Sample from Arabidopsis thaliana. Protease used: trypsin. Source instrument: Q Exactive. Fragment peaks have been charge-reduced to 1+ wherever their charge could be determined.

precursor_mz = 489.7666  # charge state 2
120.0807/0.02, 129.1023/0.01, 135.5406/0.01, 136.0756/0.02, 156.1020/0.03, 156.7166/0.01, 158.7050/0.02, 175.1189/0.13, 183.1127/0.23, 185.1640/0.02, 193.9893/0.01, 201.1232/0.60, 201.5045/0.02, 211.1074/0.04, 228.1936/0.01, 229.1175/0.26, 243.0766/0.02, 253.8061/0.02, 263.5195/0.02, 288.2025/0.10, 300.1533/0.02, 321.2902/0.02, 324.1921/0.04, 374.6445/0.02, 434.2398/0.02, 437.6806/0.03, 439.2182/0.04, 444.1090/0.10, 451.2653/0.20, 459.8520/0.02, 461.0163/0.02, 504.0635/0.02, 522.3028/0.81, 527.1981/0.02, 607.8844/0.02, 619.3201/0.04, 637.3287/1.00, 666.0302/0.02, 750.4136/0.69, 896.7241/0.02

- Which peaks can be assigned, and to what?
  y1 (175.1189), y2 (288.2025), y3 (451.2653), y4 (522.3028), y5 (637.3287), y6 (750.4136), b2 (229.1175), y3-17 (434.2398), y5-18 (619.3201), b2-18 (211.1074), b3-18 (324.1921), b4-18 (439.2182), a2 (201.1232), int LDA (300.1533), Y immonium (136.0756)

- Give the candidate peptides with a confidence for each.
  EVLDAYLR
Probability correct: 99%